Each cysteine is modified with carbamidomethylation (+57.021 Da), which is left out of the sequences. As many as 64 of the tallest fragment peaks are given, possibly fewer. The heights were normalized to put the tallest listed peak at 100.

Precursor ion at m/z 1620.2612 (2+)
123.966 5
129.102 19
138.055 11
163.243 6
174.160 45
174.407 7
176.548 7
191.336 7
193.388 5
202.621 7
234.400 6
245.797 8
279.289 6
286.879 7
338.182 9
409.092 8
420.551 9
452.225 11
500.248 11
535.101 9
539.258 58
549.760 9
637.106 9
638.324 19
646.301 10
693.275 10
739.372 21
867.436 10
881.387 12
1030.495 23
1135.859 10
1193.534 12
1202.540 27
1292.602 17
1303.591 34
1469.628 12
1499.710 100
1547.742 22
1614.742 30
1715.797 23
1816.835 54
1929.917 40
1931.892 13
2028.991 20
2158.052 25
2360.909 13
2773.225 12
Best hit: ATVTYEDTTTGAVLTTDPVTGDYQTVSNYR (confidence 0.99)
Modifications: none
Theoretical neutral mass: 3238.5154 Da
Precursor error: -2.3 ppm
Explained intensity: 61%
Cleavages seen: 16 of 29
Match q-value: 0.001
Protein: Mucus-binding protein, LPXTG-motif cell wall anchor (lp_1643, F9UP14)
Neutral mass: 3238.508 Da
Residues whose order the peaks leave open: A1-T8, T9-A12, P18-V19, G21-D22, Y29-R30
Annotation:
ion	m/z
y2	338.182
y3	452.225
y4	539.258
y5	638.324
y6	739.372
y7	867.436
y8	1030.495
y10	1202.540
y11	1303.591
y13	1499.710
y14	1614.742
y15	1715.797
y16	1816.835
y17	1929.917
y18	2028.991
b8	881.387
b12-H2O	1193.534
b13-H2O	1292.602

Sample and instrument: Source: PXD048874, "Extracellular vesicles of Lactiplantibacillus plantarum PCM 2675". Recorded for this sample: organism: Lactiplantibacillus plantarum; strain: PCM 2675; material: extracellular vesicles; medium: MRS agar. The digesting enzyme was trypsin. Recorded on Q Exactive HF.